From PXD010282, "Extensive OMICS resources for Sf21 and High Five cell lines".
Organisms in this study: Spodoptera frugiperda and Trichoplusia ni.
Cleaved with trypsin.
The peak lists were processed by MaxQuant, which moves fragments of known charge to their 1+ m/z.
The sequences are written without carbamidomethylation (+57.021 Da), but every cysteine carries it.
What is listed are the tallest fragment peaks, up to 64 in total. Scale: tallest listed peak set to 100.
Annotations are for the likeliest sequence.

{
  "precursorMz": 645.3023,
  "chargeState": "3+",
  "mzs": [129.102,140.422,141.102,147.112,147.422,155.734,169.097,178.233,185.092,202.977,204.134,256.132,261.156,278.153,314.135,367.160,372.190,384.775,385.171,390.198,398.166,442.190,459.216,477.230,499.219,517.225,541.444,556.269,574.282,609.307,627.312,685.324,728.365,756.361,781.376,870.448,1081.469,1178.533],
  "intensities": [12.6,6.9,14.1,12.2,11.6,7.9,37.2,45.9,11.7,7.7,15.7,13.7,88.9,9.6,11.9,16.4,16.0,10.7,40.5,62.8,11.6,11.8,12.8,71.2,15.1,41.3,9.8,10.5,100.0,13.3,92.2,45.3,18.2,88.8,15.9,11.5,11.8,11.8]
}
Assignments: 129.10 -> y1-H2O, 147.11 -> y1, 278.15 -> y2, 685.32 -> b6, 728.37 -> a7, 756.36 -> b7, 781.38 -> y7, 1081.47 -> y10, 1178.53 -> y11
Hits: {"DRDNIAAPDNASTSVEMK": "90%"}
Elemental formula: C77H128N24O32S
Theoretical neutral mass: 1932.8847 Da
Mass error: +0.2 ppm
Matched intensity: 22%
Bond coverage: 6 of 17
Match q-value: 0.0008
Taxon: Trichoplusia ni
Measured neutral mass: 1932.885 Da
Stretches of unproven order: D1-A6, D9-A11, S12-E16